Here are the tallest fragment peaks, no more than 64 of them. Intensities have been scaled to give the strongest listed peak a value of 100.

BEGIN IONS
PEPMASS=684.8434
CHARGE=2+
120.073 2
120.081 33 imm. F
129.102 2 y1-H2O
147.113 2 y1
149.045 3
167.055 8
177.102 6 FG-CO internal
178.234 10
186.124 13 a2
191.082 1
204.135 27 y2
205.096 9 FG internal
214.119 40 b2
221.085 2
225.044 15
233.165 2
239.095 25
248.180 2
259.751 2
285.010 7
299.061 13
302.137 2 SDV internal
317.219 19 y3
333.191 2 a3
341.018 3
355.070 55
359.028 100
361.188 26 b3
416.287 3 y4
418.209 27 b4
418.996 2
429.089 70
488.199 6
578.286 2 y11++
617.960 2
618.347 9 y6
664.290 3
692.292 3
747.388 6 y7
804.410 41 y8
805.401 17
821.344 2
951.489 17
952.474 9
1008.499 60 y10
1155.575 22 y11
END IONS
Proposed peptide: (+43.01)-GIFGFGESDVIGK
Certainty: strong
Other candidates: none close
Formula: C62H93N15O20 | Monoisotopic mass: 1367.6721 Da | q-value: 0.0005 | Protein match: Tryptophan--tRNA ligase, cytoplasmic (LOC113498613, A0A7E5W1V2) | Protein positions: 201-213 | Order not fixed by the main ion series: G1-I2, S8-D9

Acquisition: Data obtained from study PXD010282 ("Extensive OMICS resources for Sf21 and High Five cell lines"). Species listed for the study: Spodoptera frugiperda and Trichoplusia ni. Sample conditions: strain: High Five; material: cells; extract: tryptic peptides, high pH reversed-phase prefractionated; method: MaxQuant Andromeda peak list, HCD FTMS. The enzyme used for digestion was trypsin. Peaks come from MaxQuant's processed lists, in which most multiply charged fragments are given as 1+.